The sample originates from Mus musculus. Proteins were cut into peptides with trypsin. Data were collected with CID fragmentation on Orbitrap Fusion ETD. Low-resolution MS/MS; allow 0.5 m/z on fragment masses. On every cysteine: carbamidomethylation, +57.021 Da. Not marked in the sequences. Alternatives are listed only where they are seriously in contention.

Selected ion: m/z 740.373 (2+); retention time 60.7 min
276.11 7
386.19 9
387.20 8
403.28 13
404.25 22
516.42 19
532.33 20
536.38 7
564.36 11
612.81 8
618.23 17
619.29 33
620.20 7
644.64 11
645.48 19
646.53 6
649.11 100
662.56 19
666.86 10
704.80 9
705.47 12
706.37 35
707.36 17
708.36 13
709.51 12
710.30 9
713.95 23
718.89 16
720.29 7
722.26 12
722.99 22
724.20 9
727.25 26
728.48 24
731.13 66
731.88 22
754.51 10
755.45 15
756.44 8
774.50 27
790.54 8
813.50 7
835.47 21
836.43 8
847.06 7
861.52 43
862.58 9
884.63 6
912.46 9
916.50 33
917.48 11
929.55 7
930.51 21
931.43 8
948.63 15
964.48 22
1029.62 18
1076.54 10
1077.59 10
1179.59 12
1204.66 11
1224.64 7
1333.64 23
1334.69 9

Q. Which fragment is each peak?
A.
276.11: y(2)
403.28: b(3)
404.25: y(3)
516.42: b(4)
532.33: y(4)
612.81: y(10)++
619.29: y(5)
620.20: y(5) iso1
645.48: b(5)
646.53: b(5) iso1
662.56: y(11)++
706.37: y(6)
707.36: y(6) iso1
731.13: p-H2O++
774.50: b(6)
835.47: y(7)
836.43: y(7) iso1
861.52: b(7)
862.58: b(7) iso1
930.51: b(8)-H2O
931.43: b(8)-H2O iso1
948.63: b(8)
964.48: y(8)
1076.54: b(9)
1077.59: y(9)
1204.66: b(10)
1224.64: y(10)
1333.64: b(11)
1334.69: b(11) iso1

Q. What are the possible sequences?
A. [+43.0058]-IVFLEESSQQEK (probable)

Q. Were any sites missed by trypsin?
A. The peptide contains none.

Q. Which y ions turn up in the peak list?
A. y2, y3, y4, y5, y6, y7, y8, y9, y10 and y11.